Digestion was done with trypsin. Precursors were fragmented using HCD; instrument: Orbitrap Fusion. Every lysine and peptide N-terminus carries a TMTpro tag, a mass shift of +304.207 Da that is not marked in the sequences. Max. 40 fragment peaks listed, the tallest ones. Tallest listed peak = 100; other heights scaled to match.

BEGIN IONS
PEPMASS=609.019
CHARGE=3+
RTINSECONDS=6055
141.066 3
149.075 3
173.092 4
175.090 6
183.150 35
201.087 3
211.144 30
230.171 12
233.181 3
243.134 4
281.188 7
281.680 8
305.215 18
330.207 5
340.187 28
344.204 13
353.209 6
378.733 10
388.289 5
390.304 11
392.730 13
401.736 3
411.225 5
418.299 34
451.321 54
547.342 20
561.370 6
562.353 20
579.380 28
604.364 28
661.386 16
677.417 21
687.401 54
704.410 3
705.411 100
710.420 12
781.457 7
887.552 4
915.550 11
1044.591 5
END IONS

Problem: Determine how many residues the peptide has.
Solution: Its length is 11 residues.

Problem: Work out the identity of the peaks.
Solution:
451.321 → y1
579.380 → y2
710.420 → y3
781.457 → y4
418.299 → b1
547.342 → b2
604.364 → b3
705.411 → b4
915.550 → b6
1044.591 → b7
561.370 → y2-H2O
562.353 → y2-NH3
281.680 → y2-NH3++
687.401 → b4-H2O
390.304 → a1
677.417 → a4
887.552 → a6
173.092 → int(EA-CO)
183.150 → int(PL-CO)
201.087 → int(EA)
211.144 → int(PL)
243.134 → int(LE)
340.187 → int(PLE)
411.225 → int(PLEA)
305.215 → cleaved tag

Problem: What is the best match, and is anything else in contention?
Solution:
1. IEGTPLEAMQK [0.99]

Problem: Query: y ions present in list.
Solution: y1, y2, y3 and y4.